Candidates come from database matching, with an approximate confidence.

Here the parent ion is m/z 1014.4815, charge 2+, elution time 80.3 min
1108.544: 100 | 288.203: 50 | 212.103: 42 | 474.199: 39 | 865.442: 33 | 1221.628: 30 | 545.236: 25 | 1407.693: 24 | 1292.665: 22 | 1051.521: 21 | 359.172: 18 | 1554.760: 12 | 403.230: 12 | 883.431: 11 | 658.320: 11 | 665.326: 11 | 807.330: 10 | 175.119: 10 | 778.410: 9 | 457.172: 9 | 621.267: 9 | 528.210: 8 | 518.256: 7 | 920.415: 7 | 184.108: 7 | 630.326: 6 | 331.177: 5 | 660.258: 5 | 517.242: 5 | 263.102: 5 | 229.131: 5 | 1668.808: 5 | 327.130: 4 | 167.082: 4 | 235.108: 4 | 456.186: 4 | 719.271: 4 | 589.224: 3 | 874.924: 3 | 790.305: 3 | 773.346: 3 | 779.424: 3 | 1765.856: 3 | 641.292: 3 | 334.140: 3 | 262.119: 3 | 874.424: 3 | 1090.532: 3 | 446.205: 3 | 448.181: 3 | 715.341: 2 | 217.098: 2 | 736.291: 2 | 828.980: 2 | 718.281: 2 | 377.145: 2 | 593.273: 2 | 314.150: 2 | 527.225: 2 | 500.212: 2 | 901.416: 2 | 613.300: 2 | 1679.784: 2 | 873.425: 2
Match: FDPNFDAIGWSLFDDIR [very strong]
Modifications: none | Elemental formula: C95H130N22O28 | Precursor mass error: +2.9 ppm | Intensity explained: 90% | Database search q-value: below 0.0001 | Protein: Uncharacterized protein (GPY51_18695, A0A6L9JNE2) | Residues whose order the peaks leave open: F1-D2
Ion assignments:
1108.544: 100 y9 | 288.203: 50 y2 | 212.103: 42 internal PN | 474.199: 39 b4 | 865.442: 33 y7 | 1221.628: 30 y10 | 545.236: 25 internal PNFDA | 1407.693: 24 y12 | 1292.665: 22 y11 | 1051.521: 21 y8 | 359.172: 18 internal PNF | 1554.760: 12 y13 | 403.230: 12 y3 | 883.431: 11 y15++ | 658.320: 11 internal PNFDAI | 665.326: 11 y5 | 807.330: 10 b7 | 175.119: 10 y1 | 778.410: 9 y6 | 457.172: 9 b4-NH3 | 621.267: 9 b5 | 528.210: 8 none | 518.256: 7 y4 | 920.415: 7 b8 | 184.108: 7 internal PN-CO | 630.326: 6 none | 331.177: 5 none | 660.258: 5 none | 517.242: 5 none | 263.102: 5 b2 | 229.131: 5 none | 1668.808: 5 y14 | 327.130: 4 internal DPN | 167.082: 4 none | 235.108: 4 a2 | 456.186: 4 b4-H2O | 719.271: 4 b6-NH3 | 589.224: 3 none | 874.924: 3 y15-NH3++ | 790.305: 3 b7-NH3 | 773.346: 3 none | 779.424: 3 y6 isotope | 1765.856: 3 y15 | 641.292: 3 none | 334.140: 3 internal FDA | 262.119: 3 internal NF | 874.424: 3 y15-H2O++ | 1090.532: 3 y9-H2O | 446.205: 3 a4 | 448.181: 3 internal NFDA | 715.341: 2 none | 217.098: 2 none | 736.291: 2 b6 | 828.980: 2 none | 718.281: 2 b6-H2O | 377.145: 2 internal NFD | 593.273: 2 a5 | 314.150: 2 none | 527.225: 2 none | 500.212: 2 none | 901.416: 2 none | 613.300: 2 none | 1679.784: 2 none | 873.425: 2 none

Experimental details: Species sampled: Photorhabdus laumondii. Cell pellets lysed in deoxycholate buffer, reduced with TCEP, alkylated with chloroacetamide, trypsin digested, desalted on C18 spin columns; nanoLC C18 30 min gradient on Q Exactive Plus, label-free quantification. Protease: trypsin.